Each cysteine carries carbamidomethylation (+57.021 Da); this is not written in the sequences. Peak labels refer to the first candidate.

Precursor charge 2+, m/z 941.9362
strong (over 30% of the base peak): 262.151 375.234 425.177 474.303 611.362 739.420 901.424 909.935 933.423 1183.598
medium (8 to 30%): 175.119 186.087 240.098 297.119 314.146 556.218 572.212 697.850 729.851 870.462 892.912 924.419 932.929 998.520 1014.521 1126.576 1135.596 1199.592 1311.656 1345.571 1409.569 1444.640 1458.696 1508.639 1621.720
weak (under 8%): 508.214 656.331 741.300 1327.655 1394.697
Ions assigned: y(1) 175.119 | y(2) 262.151 | y(3) 375.234 | y(4) 474.303 | y(5) 611.362 | y(6) 739.420 | y(7) 870.462 | y(8) 998.520 | y(9) 1126.576 | y(10) 1183.598 | y(11) 1311.656 | y(11)²⁺ 656.331 | y(12) 1458.696 | y(12)²⁺ 729.851 | b(2) 240.098 | b(3) 297.119 | b(4) 425.177 | b(5) 572.212 | b(12) 1409.569 | b(13) 1508.639 | b(14) 1621.720 | y(12)-CH4SO 1394.697 | y(12)-CH4SO²⁺ 697.850 | b(5)-CH4SO 508.214 | b(12)-CH4SO 1345.571 | b(13)-CH4SO 1444.640 | prec-CH4SO²⁺ 909.935 | prec-H2O²⁺ 932.929 | prec-NH3²⁺ 933.423 | QG internal 186.087 | QGQ internal 314.146
Interpretation: [Gln->pyro-Glu]-QQGQM[Oxidation]QGQQMQHVISR [very high, 99%]
Formula: C75H123N27O26S2
Matched intensity: 86%
Backbone bonds with an ion: 14 of 15
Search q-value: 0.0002
Neutral mass: 1881.858 Da
Order not shown by the fragments: Q1-Q2

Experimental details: Sample details: organism: Brassica napus; material: rapeseed protein isolate; extract: alkaline extraction, acid precipitation, soluble at pH 7.2, ultrafiltration 3 kDa. The proteins underwent trypsin digestion. Instrument: Orbitrap Exploris 480 (fragmentation by HCD).